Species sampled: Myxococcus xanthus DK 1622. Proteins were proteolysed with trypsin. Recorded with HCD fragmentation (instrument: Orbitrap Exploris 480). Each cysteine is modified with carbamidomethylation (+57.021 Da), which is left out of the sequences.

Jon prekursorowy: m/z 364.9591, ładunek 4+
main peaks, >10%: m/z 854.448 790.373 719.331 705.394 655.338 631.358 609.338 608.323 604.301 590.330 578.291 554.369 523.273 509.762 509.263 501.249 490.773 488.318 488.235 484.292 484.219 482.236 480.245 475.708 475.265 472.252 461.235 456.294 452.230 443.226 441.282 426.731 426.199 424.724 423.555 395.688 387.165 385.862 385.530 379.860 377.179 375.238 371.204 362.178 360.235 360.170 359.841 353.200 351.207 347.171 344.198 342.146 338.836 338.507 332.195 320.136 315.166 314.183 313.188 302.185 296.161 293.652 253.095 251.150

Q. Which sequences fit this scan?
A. KLQALLADEDGRK
Match confidence: confident

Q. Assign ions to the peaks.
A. 360.235 y3; 475.265 y4; 604.301 y5; 719.331 y6; 360.170 y6^2; 790.373 y7; 395.688 y7^2; 452.230 y8^2; 608.323 y11^2; 441.282 b4; 554.369 b5; 293.652 y5-18^2; 443.226 y8-18^2; 313.188 internal LQA

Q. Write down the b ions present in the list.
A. b4 and b5.

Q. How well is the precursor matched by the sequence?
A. The m/z should be 364.9584 in theory, so the error is +1.9 ppm.

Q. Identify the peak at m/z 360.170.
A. The annotation at m/z 360.170 is y6^2, which stands for the last 6 residues (DEDGRK), charge 2+.